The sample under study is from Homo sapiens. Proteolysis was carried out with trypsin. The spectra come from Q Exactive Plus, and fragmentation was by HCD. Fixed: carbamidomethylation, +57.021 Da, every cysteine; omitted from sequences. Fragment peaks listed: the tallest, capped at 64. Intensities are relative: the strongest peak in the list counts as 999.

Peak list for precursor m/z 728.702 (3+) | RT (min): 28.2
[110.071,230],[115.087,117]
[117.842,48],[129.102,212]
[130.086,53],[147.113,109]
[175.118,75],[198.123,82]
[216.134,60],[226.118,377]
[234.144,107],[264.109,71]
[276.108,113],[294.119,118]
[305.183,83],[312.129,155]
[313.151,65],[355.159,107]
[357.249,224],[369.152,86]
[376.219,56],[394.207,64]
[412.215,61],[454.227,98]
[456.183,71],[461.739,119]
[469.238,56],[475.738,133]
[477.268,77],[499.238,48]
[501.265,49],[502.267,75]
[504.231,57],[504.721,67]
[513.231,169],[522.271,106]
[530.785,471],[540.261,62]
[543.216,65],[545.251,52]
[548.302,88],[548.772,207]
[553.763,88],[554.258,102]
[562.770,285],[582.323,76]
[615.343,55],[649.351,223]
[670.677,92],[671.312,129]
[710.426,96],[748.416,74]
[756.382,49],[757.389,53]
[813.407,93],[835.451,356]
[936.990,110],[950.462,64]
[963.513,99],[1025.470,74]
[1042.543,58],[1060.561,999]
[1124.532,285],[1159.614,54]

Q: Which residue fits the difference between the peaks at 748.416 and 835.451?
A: The spacing of 87.035 matches serine (S), whose residue mass is 87.032.

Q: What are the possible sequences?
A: SSHGSSKPQEVPQSVTATAASK 0.99

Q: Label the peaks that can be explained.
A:
110.071 → imm. H
129.102 → y1-H2O
130.086 → y1-NH3
147.113 → y1
198.123 → internal PQ-CO
216.134 → y2-H2O
226.118 → internal PQ
234.144 → y2
294.119 → b3-H2O
305.183 → y3
312.129 → b3
313.151 → internal PQS
355.159 → internal PQE
369.152 → b4
376.219 → y4
454.227 → internal PQEV
456.183 → b5
477.268 → y5
504.231 → b10-H2O++
504.721 → b10-NH3++
513.231 → b10++
522.271 → y11-NH3++
530.785 → y11++
543.216 → b6
548.302 → y6
553.763 → b11-H2O++
554.258 → b11-NH3++
562.770 → b11++
649.351 → y7
670.677 → y20+++
671.312 → b7
748.416 → y8
757.389 → y15++
835.451 → y9
936.990 → y19++
963.513 → y10
1025.470 → b10
1042.543 → y11-H2O
1060.561 → y11
1124.532 → b11
1159.614 → y12